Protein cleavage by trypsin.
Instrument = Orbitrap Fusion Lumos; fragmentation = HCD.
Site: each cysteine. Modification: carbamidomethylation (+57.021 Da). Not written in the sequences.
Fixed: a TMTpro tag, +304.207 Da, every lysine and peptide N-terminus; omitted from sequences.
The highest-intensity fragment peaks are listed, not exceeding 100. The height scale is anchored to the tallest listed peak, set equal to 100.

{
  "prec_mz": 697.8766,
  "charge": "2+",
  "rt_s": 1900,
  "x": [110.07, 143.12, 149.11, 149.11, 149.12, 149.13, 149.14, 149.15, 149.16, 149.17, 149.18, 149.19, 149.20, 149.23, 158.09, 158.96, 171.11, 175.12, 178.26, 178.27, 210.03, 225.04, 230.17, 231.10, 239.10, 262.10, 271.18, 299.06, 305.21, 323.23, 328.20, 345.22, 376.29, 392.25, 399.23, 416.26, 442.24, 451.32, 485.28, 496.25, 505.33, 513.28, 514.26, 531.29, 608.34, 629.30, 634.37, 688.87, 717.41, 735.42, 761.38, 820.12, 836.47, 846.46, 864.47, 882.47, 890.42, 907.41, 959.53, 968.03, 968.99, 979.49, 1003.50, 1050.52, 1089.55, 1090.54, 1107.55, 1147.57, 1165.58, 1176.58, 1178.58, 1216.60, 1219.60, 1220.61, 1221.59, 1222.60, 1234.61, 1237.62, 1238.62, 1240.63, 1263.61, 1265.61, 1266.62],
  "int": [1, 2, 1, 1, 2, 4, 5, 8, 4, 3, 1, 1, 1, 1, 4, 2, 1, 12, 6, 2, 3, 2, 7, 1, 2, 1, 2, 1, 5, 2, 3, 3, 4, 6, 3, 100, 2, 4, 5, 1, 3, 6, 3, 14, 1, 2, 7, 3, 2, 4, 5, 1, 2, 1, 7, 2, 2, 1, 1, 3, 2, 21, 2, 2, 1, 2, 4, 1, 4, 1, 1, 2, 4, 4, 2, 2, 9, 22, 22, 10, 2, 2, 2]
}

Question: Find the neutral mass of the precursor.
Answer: Taking the proton mass 1.00728 off the m/z and then multiplying by 2 gives 1393.739 Da.

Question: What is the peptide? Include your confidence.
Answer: SLETEN(deam)AGLR
Estimated confidence: very strong

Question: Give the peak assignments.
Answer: 143.12 is internal-GL-CO; 158.09 is y1-NH3; 171.11 is internal-GL; 175.12 is y1; 231.10 is internal-ET; 271.18 is y2-NH3; 305.21 is intact tag; 328.20 is y3-NH3; 345.22 is y3; 392.25 is b1; 399.23 is y4-NH3; 416.26 is y4; 505.33 is b2; 514.26 is y5-NH3; 531.29 is y5; 634.37 is b3; 688.87 is prec-H2O 2+; 717.41 is b4-H2O; 735.42 is b4; 761.38 is y7; 836.47 is a5; 846.46 is b5-H2O; 864.47 is b5; 890.42 is y8; 979.49 is b6; 1003.50 is y9; 1050.52 is b7; 1107.55 is b8